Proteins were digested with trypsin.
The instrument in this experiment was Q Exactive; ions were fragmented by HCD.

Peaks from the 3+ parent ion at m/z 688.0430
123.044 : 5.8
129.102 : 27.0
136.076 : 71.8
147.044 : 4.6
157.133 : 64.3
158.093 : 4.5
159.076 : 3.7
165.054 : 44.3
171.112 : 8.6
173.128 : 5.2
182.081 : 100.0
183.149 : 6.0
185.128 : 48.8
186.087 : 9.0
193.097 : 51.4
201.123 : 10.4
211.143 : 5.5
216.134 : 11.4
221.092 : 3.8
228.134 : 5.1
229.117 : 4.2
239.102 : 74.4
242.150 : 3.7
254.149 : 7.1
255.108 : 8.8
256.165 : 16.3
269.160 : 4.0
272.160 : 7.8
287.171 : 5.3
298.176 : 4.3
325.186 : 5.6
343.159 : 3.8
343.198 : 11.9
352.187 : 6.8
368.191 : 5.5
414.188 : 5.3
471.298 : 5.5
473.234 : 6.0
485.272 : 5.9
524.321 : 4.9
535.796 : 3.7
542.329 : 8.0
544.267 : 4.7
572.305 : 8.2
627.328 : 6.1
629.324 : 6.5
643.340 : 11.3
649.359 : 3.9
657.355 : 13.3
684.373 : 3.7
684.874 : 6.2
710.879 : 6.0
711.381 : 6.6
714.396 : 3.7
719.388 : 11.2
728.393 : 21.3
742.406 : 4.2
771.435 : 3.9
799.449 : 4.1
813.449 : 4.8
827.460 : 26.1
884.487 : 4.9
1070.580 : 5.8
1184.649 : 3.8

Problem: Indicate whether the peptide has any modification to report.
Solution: Negative.

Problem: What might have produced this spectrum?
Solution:
  AIASKADAVKDINASLAALGY - 99%

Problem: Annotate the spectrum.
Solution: y1 = 182.081 | y2 = 239.102 | imm Y = 136.076 | a2 = 157.133 | b2 = 185.128 | b9 = 827.460 | b8 = 728.393 | b3 = 256.165 | b7 = 657.355 | b4 = 343.198 | internal SK = 216.134 | b15-H2O²⁺ = 719.388 | internal SL = 201.123 | internal NA = 186.087 | internal AV = 171.112 | b6 = 542.329 | internal IAS = 272.160 | internal IAS-H2O = 254.149 | y3 = 352.187 | b14²⁺ = 684.874 | b11 = 1070.580 | b4-H2O = 325.186 | internal ASK = 287.171 | internal SL-CO = 173.128 | internal IN = 228.134 | b6-H2O = 524.321 | internal NA-CO = 158.093 | internal DI = 229.117 | internal ASK-H2O = 269.160 | b13²⁺ = 649.359 | internal DIN = 343.159 | y2-H2O = 221.092 | internal AS = 159.076 | internal ALG = 242.150 | b11²⁺ = 535.796

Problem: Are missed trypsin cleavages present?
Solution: 2, after K5 and K10.

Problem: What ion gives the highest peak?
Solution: At m/z 182.081 the ion is y1, which denotes the last residue (Y), charge 1+.

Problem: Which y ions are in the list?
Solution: y1, y2 and y3.